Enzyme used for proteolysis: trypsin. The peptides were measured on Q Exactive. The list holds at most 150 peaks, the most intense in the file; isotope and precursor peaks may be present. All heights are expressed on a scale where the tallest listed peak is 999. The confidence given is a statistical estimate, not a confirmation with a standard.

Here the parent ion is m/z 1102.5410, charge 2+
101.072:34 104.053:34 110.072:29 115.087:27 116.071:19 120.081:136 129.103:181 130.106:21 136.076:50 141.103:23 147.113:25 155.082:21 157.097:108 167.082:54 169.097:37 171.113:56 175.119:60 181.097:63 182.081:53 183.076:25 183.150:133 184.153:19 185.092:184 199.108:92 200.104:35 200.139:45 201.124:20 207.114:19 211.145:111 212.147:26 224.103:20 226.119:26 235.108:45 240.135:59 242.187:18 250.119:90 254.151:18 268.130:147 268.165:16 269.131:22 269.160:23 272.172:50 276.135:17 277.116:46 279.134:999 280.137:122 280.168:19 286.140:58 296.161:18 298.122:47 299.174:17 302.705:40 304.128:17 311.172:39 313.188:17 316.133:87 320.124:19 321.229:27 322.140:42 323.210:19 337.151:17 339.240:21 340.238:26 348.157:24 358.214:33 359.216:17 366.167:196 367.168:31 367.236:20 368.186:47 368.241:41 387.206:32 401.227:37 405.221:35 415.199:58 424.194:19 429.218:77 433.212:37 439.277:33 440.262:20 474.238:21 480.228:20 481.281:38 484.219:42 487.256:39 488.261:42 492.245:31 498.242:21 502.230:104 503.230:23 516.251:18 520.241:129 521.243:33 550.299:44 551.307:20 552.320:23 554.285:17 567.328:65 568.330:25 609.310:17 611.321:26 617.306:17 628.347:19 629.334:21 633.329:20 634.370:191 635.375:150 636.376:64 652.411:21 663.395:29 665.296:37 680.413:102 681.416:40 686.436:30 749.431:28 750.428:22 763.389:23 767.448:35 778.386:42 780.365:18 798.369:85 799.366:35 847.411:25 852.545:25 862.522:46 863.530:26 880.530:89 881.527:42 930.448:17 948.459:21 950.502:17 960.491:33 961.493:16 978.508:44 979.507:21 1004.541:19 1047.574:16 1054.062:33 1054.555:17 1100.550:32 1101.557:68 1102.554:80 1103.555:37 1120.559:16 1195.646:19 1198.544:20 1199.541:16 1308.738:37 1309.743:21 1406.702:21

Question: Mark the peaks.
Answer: 182.081 [y1 +Y], 279.134 [y2 +P], 366.167 [y3 +S], 798.369 [y7], 200.139 [b2 +KA], 665.296 [b6], 778.386 [b7 +I], 978.508 [b9 +SL], 1406.702 [b13], 348.157 [y3-H2O], 780.365 [y7-H2O], 269.160 [b3-H3PO4], 567.328 [b6-H3PO4], 680.413 [b7-H3PO4], 767.448 [b8-H3PO4], 847.411 [b8-H2O], 880.530 [b9-H3PO4], 960.491 [b9-H2O], 1195.646 [b12-H3PO4], 1308.738 [b13-H3PO4], 950.502 [a9], 268.130 [internal-PTS-H2O], 286.140 [internal-PTS], 298.122 [internal-PSM-H2O], 299.174 [internal-VAQ], 304.128 [internal-SFS-H2O], 313.188 [internal-AQI], 316.133 [internal-PSM], 322.140 [internal-SFS], 429.218 [internal-LPSM], 520.241 [internal-PTSFS], 101.072 [Imm-Q], 104.053 [Imm-M], 120.081 [Imm-F], 136.076 [Imm-Y], 269.131 [internal-PTS-H2O M+1], 280.137 [y2 M+1], 367.168 [y3 M+1], 521.243 [internal-PTSFS M+1], 568.330 [b6-H3PO4 M+1], 681.416 [b7-H3PO4 M+1], 799.366 [y7 M+1], 881.527 [b9-H3PO4 M+1], 961.493 [b9-H2O M+1], 979.507 [b9 M+1], 1309.743 [b13-H3PO4 M+1]

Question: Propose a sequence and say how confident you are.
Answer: KAS(ph)VAQISLPSMLPTSFSPY (prob. 99%)